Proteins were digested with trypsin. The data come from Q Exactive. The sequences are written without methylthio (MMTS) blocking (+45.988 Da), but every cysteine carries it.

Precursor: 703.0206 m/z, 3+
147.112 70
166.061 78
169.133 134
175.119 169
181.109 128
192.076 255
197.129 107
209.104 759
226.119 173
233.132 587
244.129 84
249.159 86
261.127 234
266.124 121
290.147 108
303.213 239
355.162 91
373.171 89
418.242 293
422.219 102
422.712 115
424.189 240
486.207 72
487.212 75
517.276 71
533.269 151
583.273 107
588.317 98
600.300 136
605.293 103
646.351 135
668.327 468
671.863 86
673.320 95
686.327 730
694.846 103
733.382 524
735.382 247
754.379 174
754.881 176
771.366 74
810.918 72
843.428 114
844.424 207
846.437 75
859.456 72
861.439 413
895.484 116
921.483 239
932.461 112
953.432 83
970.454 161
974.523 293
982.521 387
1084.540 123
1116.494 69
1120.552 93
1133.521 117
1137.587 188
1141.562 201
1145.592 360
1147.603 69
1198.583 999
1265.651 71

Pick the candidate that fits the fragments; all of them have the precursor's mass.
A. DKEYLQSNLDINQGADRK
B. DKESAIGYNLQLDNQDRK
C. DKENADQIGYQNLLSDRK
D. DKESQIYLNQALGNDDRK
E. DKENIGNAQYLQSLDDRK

Candidate E. Ion matches (b and y): 6 for A, 7 for B, 8 for C, 7 for D and 20 for E.

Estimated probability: 0.99
Explained peaks: [(147.112, "y1"), (303.213, "y2"), (418.242, "y3"), (533.269, "y4"), (646.351, "y5"), (733.382, "y6"), (861.439, "y7"), (974.523, "y8"), (1137.587, "y9"), (1265.651, "y10"), (754.379, "y13 2+"), (810.918, "y14 2+"), (932.461, "y16 2+"), (244.129, "b2"), (373.171, "b3"), (487.212, "b4"), (600.300, "b5"), (771.366, "b7"), (970.454, "b9"), (1133.521, "b10"), (843.428, "y7-H2O"), (844.424, "y7-NH3"), (422.219, "y7-H2O 2+"), (422.712, "y7-NH3 2+"), (1120.552, "y9-NH3"), (226.119, "b2-H2O"), (355.162, "b3-H2O"), (583.273, "b5-NH3"), (953.432, "b9-NH3"), (1116.494, "b10-NH3"), (754.881, "y13 2+ iso1")]